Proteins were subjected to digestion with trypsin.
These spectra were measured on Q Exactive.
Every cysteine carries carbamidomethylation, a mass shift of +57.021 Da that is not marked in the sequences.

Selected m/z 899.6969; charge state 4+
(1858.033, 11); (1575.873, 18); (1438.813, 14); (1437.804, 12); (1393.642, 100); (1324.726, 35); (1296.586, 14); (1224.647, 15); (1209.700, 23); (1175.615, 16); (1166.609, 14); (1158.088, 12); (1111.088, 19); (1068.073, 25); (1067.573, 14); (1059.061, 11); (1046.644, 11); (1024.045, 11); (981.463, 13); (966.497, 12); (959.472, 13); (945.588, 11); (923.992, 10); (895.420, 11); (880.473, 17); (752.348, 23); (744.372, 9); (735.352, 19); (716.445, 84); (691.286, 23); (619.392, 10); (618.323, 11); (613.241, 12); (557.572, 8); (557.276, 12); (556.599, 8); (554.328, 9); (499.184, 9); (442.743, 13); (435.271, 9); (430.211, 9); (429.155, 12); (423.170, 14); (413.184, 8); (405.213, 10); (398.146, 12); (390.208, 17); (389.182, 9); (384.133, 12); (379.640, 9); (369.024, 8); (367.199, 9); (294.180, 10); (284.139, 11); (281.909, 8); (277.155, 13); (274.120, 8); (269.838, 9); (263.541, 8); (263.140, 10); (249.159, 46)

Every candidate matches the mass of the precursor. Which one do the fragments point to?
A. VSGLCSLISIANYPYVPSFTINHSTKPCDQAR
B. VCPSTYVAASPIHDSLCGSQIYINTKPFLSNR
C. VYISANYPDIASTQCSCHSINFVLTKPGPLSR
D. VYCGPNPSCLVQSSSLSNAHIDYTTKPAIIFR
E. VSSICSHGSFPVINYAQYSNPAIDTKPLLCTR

D = VYCGPNPSCLVQSSSLSNAHIDYTTKPAIIFR.

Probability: 0.99
What each peak is: 263.140: b2, 423.170: b3, 429.155: internal-CGPN, 435.271: y3, 557.276: internal-PSCLV, 619.392: y5, 691.286: b6, 716.445: y6, 880.473: y15²⁺, 923.992: y16²⁺, 945.588: y8, 1024.045: y18²⁺, 1046.644: y9, 1059.061: y19-NH3²⁺, 1067.573: y19²⁺, 1068.073: y19²⁺ isotope, 1111.088: y20²⁺, 1166.609: y21-NH3²⁺, 1209.700: y10, 1224.647: y22²⁺, 1324.726: y11, 1437.804: y12, 1438.813: y12 isotope